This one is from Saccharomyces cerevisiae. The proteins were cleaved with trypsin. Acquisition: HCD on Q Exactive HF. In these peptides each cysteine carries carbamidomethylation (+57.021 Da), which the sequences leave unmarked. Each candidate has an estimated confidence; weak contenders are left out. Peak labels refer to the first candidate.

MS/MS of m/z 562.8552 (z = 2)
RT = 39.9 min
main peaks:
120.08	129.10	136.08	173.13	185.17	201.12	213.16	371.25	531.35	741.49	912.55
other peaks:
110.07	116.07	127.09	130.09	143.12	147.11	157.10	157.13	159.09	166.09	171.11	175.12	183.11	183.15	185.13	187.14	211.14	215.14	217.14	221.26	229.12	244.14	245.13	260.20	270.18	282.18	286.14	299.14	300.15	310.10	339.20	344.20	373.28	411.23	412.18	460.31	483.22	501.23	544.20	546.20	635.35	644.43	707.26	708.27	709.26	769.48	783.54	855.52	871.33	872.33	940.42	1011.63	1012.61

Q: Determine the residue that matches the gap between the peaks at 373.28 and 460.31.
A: The gap is 87.03, which matches serine (S), residue mass 87.03.

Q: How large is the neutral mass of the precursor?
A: M = (m/z − 1.00728) × 2 = 1123.696 Da.

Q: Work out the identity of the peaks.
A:
ion	m/z
y1+ +K	147.11
y2+ +L	260.20
y3+ +L	373.28
y4+ +S	460.31
y5+ +A	531.35
y6+ +I	644.43
y7+ +P	741.49
y7++	371.25
y9+ +GN	912.55
b2+ +IV	213.16
b3+ +G	270.18
y1-H2O+	129.10
y1-NH3+	130.09
a2+	185.17
internal VG	157.10
internal IA-CO	157.13
internal SL-CO	173.13
internal SL-H2O	183.11
internal PI-CO	183.15
internal IA	185.13
internal SL	201.12
internal PI	211.14
internal PIA	282.18

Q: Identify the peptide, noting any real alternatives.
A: IVGNPIASLLK (prob. 0.99)

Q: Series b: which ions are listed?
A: b2 and b3.